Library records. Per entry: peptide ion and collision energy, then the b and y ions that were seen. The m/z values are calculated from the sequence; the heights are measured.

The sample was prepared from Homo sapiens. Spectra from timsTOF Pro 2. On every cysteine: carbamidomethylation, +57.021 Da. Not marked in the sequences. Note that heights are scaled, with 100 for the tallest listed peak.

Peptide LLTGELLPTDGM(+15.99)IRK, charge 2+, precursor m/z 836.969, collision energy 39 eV
mz 328.223 abundance 100.0 ann b3
mz 514.287 abundance 81.7 ann b5
mz 620.355 abundance 65.4 ann y5
mz 627.371 abundance 76.9 ann b6
mz 735.382 abundance 67.3 ann y6
mz 740.455 abundance 59.6 ann b7
mz 836.429 abundance 56.7 ann y7
mz 837.508 abundance 43.3 ann b8
mz 933.482 abundance 63.5 ann y8
mz 1046.566 abundance 42.3 ann y9

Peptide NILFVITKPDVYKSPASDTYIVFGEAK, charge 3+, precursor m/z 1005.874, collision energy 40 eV
mz 341.218 abundance 51.0 ann b3
mz 488.287 abundance 53.5 ann b4
mz 551.282 abundance 16.6 ann y5
mz 587.355 abundance 43.3 ann b5
mz 650.351 abundance 65.0 ann y6
mz 700.439 abundance 47.1 ann b6
mz 742.867 abundance 100.0 ann y14^2+
mz 763.435 abundance 47.1 ann y7
mz 766.448 abundance 36.9 ann b13^2+
mz 801.487 abundance 56.1 ann b7
mz 809.964 abundance 34.4 ann b14^2+
mz 926.498 abundance 61.1 ann y8
mz 1044.020 abundance 40.1 ann y19^2+
mz 1108.068 abundance 76.4 ann y20^2+
mz 1142.573 abundance 13.4 ann y10
mz 1215.134 abundance 76.4 ann y22^2+
mz 1264.668 abundance 63.7 ann y23^2+
mz 1338.202 abundance 21.0 ann y24^2+
mz 1397.695 abundance 21.7 ann y13
mz 1399.736 abundance 79.0 ann b25^2+
mz 1403.793 abundance 40.8 ann b12

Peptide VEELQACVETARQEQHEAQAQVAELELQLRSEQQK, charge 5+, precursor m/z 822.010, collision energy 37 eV
mz 229.118 abundance 100.0 ann b2
mz 358.161 abundance 67.8 ann b3
mz 403.230 abundance 29.2 ann y3
mz 471.245 abundance 44.6 ann b4
mz 599.304 abundance 71.8 ann b5
mz 670.341 abundance 18.8 ann b6
mz 686.383 abundance 37.6 ann y11^2+
mz 750.904 abundance 49.0 ann y12^2+
mz 786.423 abundance 65.3 ann y13^2+
mz 822.388 abundance 79.7 ann b14^2+
mz 835.957 abundance 53.0 ann y14^2+
mz 899.987 abundance 50.0 ann y15^2+
mz 929.440 abundance 17.8 ann b8
mz 935.505 abundance 50.0 ann y16^2+
mz 999.534 abundance 35.2 ann y17^2+
mz 1016.548 abundance 27.2 ann y8
mz 1035.053 abundance 31.7 ann y18^2+
mz 1099.574 abundance 30.7 ann y19^2+
mz 1154.535 abundance 23.8 ann b20^2+
mz 1230.567 abundance 45.0 ann b11
mz 1368.138 abundance 42.6 ann b24^2+
mz 1670.907 abundance 13.9 ann y14

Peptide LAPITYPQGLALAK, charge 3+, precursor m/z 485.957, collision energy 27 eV
mz 399.248 abundance 53.3 ann y8^2+
mz 515.355 abundance 45.5 ann y5
mz 572.377 abundance 100.0 ann y6
mz 636.372 abundance 42.4 ann y12^2+
mz 659.376 abundance 27.1 ann b6
mz 700.435 abundance 32.5 ann y7
mz 797.488 abundance 27.4 ann y8
mz 1061.599 abundance 22.4 ann y10

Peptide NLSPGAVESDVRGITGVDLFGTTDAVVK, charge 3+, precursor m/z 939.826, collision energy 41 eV
mz 228.134 abundance 78.4 ann b2
mz 315.166 abundance 100.0 ann b3
mz 412.219 abundance 35.3 ann b4
mz 540.278 abundance 40.7 ann b6
mz 632.361 abundance 59.8 ann y6
mz 639.346 abundance 47.1 ann b7
mz 661.354 abundance 51.0 ann y13^2+
mz 698.365 abundance 76.0 ann b14^2+
mz 768.389 abundance 66.7 ann b8
mz 768.419 abundance 68.6 ann y15^2+
mz 790.430 abundance 44.1 ann y8
mz 855.421 abundance 22.1 ann b9
mz 924.515 abundance 42.2 ann y18^2+
mz 937.499 abundance 53.9 ann y9
mz 940.989 abundance 78.4 ann b19^2+
mz 970.448 abundance 29.4 ann b10
mz 982.028 abundance 44.1 ann y19^2+
mz 1025.544 abundance 50.5 ann y20^2+
mz 1050.583 abundance 63.2 ann y10
mz 1069.516 abundance 10.8 ann b11
mz 1090.066 abundance 37.7 ann y21^2+
mz 1139.600 abundance 41.2 ann y22^2+
mz 1144.082 abundance 23.5 ann b23^2+
mz 1175.118 abundance 37.3 ann y23^2+
mz 1203.629 abundance 28.9 ann y24^2+
mz 1252.156 abundance 45.6 ann y25^2+
mz 1286.648 abundance 47.6 ann b26^2+
mz 1295.672 abundance 27.9 ann y26^2+
mz 1321.700 abundance 5.4 ann y13
mz 1395.723 abundance 41.2 ann b14

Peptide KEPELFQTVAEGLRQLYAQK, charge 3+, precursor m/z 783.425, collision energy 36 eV
mz 258.145 abundance 27.4 ann b2
mz 346.208 abundance 40.2 ann y3
mz 355.198 abundance 2.3 ann b3
mz 484.240 abundance 29.2 ann b4
mz 487.253 abundance 14.1 ann b8^2+
mz 509.272 abundance 20.7 ann y4
mz 538.814 abundance 23.8 ann y9^2+
mz 597.324 abundance 19.7 ann b5
mz 603.336 abundance 25.3 ann y10^2+
mz 638.854 abundance 29.2 ann y11^2+
mz 688.388 abundance 31.2 ann y12^2+
mz 738.912 abundance 6.1 ann y13^2+
mz 744.393 abundance 6.4 ann b6
mz 750.414 abundance 23.0 ann y6
mz 802.941 abundance 22.5 ann y14^2+
mz 872.451 abundance 11.5 ann b7
mz 876.476 abundance 80.0 ann y15^2+
mz 906.516 abundance 17.4 ann y7
mz 920.502 abundance 32.7 ann b16^2+
mz 933.018 abundance 22.0 ann y16^2+
mz 973.499 abundance 14.3 ann b8
mz 997.539 abundance 37.1 ann y17^2+
mz 1002.033 abundance 25.1 ann b17^2+
mz 1019.600 abundance 11.5 ann y8
mz 1037.552 abundance 61.6 ann b18^2+
mz 1046.065 abundance 100.0 ann y18^2+
mz 1072.567 abundance 17.9 ann b9
mz 1076.621 abundance 23.3 ann y9
mz 1101.581 abundance 24.0 ann b19^2+
mz 1110.587 abundance 25.6 ann y19^2+
mz 1143.604 abundance 7.9 ann b10
mz 1205.664 abundance 13.3 ann y10
mz 1272.647 abundance 18.9 ann b11
mz 1276.701 abundance 18.9 ann y11
mz 1329.668 abundance 11.5 ann b12
mz 1476.817 abundance 2.3 ann y13